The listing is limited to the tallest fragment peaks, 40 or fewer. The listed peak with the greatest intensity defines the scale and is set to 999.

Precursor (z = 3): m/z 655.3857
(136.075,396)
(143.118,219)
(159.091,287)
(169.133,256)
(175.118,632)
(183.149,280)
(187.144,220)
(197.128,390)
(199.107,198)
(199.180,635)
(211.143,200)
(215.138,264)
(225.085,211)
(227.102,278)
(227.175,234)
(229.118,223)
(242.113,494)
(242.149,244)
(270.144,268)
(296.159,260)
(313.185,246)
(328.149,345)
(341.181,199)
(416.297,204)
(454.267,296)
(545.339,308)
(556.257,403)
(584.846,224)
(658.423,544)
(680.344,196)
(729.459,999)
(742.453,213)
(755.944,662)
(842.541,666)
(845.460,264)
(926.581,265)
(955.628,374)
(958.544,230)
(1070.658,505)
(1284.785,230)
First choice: (+57.02)-SPVLPETLDLLALELKR
Match confidence: medium
Neutral mass: 1963.135 Da
What each peak is: 175.118: y1 | 416.297: y3 | 545.339: y4 | 658.423: y5 | 729.459: y6 | 842.541: y7 | 955.628: y8 | 1070.658: y9 | 1284.785: y11 | 755.944: y13++ | 242.113: b2 | 341.181: b3 | 454.267: b4 | 313.185: a3 | 169.133: PV-CO internal | 183.149: LP-CO internal | 187.144: TL-CO internal | 197.128: PV internal | 199.107: PE-CO internal | 199.180: LL-CO internal | 211.143: LP internal | 215.138: TL internal | 227.102: PE internal | 227.175: LL internal | 229.118: LD internal | 328.149: PET internal | 556.257: PETLD internal

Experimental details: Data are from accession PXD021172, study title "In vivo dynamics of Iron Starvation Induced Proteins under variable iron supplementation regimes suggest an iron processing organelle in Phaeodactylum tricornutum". The sample analysed here came from Phaeodactylum tricornutum. Cleaved with trypsin. Note that the instrument was Q Exactive Plus.